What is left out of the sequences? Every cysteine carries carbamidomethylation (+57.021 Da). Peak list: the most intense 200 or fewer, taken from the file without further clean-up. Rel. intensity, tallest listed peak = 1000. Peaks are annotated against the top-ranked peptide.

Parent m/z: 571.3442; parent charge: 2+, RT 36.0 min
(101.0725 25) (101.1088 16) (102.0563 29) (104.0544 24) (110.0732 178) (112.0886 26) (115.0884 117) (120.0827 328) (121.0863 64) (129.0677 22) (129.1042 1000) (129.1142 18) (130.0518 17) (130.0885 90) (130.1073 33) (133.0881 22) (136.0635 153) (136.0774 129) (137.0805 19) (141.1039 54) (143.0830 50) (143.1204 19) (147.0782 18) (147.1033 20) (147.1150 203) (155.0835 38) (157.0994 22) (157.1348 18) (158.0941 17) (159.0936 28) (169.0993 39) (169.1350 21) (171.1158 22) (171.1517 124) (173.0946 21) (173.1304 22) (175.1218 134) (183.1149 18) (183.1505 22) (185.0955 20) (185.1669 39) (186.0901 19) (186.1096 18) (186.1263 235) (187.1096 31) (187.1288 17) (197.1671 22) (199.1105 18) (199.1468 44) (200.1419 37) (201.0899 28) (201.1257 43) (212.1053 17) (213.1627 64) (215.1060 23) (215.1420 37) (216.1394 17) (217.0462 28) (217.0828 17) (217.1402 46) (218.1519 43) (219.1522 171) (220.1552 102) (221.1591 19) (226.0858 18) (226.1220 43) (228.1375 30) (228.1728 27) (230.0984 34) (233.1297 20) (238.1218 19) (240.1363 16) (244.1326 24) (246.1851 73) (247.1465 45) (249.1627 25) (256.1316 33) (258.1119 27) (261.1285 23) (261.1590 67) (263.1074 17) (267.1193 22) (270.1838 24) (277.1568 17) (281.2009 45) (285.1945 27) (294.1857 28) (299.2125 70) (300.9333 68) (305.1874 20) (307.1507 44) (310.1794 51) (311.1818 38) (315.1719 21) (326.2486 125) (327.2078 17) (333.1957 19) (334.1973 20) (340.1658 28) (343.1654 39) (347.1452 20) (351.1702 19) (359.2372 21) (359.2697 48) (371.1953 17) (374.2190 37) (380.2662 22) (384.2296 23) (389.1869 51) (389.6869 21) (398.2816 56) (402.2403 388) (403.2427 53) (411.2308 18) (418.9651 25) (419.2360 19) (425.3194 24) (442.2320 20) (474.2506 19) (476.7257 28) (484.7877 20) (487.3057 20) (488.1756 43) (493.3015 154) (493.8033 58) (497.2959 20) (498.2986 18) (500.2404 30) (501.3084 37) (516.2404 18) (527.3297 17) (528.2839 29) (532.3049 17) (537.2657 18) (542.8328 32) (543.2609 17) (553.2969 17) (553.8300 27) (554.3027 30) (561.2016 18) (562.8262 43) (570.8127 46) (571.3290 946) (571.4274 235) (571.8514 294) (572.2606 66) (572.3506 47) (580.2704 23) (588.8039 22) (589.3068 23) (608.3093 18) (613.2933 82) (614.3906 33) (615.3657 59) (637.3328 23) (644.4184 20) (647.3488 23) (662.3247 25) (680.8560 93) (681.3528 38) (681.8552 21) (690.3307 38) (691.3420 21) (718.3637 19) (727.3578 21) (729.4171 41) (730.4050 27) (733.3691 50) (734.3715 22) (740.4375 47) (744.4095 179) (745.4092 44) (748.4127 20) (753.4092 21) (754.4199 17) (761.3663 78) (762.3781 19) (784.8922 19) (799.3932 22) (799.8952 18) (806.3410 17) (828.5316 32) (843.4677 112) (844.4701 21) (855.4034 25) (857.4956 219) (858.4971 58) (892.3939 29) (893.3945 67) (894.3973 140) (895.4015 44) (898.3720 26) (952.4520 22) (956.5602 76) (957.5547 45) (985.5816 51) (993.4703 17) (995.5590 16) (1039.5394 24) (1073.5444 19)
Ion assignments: 147.12 (y1), 218.15 (y2), 305.19 (y3), 402.24 (y4), 501.31 (y5), 614.39 (y6), 729.42 (y7), 843.47 (y8), 956.56 (y9), 542.83 (y10++), 186.13 (b2), 299.21 (b3), 528.28 (b5), 740.44 (b7), 995.56 (b10), 129.10 (y1-H2O), 130.09 (y1-NH3), 200.14 (y2-H2O), 201.13 (y2-NH3), 384.23 (y4-H2O), 169.10 (b2-NH3), 281.20 (b3-H2O), 256.13 (b5-NH3++), 562.83 (p-NH3++), 343.17 (int(IND)), 442.23 (int(NDLV)), 101.11 (imm. K), 187.13 (b2 isotope), 403.24 (y4 isotope), 844.47 (y8 isotope)
Proposed peptide: GKINDLVPSAK, 0.90
Modified residues: none | Formula: C50H88N14O16 | Theoretical neutral mass: 1140.6503 Da | Precursor mass error: +20.6 ppm | Share of listed intensity explained: 26% | Cleavages seen: 10 of 10 | Taxon: Brochothrix thermosphacta | Observed mass: 1140.674 Da

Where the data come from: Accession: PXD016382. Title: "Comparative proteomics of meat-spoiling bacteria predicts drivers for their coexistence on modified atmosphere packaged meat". The sample: material: bacterial cells; medium: meat simulation medium; time: exponential growth phase. Proteins were proteolysed with trypsin. Which instrument and fragmentation? Q Exactive HF-X and HCD.